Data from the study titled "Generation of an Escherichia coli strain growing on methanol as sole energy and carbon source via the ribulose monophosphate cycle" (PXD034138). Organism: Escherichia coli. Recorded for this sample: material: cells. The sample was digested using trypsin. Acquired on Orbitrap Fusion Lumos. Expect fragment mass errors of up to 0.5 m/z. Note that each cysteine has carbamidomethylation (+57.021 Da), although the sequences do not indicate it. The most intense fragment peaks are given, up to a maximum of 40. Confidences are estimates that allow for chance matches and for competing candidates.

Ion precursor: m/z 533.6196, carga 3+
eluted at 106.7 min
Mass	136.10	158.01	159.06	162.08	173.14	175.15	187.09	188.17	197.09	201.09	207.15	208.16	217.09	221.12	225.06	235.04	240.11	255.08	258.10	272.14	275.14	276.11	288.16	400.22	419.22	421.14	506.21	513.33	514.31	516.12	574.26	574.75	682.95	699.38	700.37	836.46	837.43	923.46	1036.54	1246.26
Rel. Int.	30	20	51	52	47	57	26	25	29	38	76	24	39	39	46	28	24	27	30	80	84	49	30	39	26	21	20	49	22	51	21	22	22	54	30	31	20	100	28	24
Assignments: {"y1 +R": 175.15, "y2 +P": 272.14, "y3 +K": 400.22, "y4 +L": 513.33, "y5 +W": 699.38, "y6 +H": 836.46, "y6++": 419.22, "y7 +S": 923.46, "y8 +L": 1036.54, "y11++ +AEQ": 682.95, "b2 +FS": 235.04, "y1-NH3": 158.01, "y2-NH3": 255.08, "b2-H2O": 217.09, "a2": 207.15, "y9-NH3++ or y9-H2O++": 574.26, "imm(W)": 159.06, "y4 iso1": 514.31, "y5 iso1": 700.37, "y6 iso1": 837.43}
Possible identities:
1. FSAEQLSHWLKPR, probability 99%
Molecular formula: C74H111N21O19 | Calculated mass: 1597.8365 Da | Precursor error: +0.3 ppm | Share of listed intensity explained: 54% | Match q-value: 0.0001 | Protein: Bifunctional NAD(P)H-hydrate repair enzyme Nnr (nnr, P31806) | Residues whose order the peaks leave open: F1-S2, A3-Q5